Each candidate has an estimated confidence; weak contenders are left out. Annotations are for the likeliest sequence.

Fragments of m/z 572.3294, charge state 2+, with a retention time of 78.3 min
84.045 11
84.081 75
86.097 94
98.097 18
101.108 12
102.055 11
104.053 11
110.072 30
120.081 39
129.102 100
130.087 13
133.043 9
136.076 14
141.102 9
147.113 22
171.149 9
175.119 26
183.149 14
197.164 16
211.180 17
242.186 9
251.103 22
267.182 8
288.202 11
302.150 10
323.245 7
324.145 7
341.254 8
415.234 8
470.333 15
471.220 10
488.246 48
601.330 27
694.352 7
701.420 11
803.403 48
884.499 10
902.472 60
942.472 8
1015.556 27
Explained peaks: imm L/I at 86.097, imm K-NH3 at 84.081, y7 at 902.472, y4 at 488.246, y6 at 803.403, y8 at 1015.556, y5 at 601.330, y1 at 175.119, a1 at 101.108, imm E at 102.055, imm E-H2O at 84.045, y4-NH3 at 471.220, int VW(+15.99) at 302.150, b2 at 242.186, b3 at 341.254, int LVW(+15.99) at 415.234, b3-H2O at 323.245
Match: KLVW(+15.99)IPSER
Chance of being right: 90%
PTMs: oxidation on W4 | Chemical formula: C53H86N14O14 | Monoisotopic mass: 1142.6448 Da | Mass error: -0.5 ppm | Intensity explained: 54% | Bonds covered: 6 of 8 | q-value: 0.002 | Source protein: Myosin-10 (Myh10, Q61879) | Precursor neutral mass: 1142.644 Da | Order not fixed by the main ion series: P6-E8

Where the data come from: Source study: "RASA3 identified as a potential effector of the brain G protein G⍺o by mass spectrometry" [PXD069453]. The sample was sourced from Mus musculus. Conditions of this sample: material: whole brain lysate immunoprecipitate; treatment: anti-Gαo IP, GDP; dose: 100 µM nucleotide; extract: gel plug in-gel tryptic digest. The peptides come from proteins digested with trypsin. Mass spectrometer: Q Exactive Plus. Fragmentation method: HCD.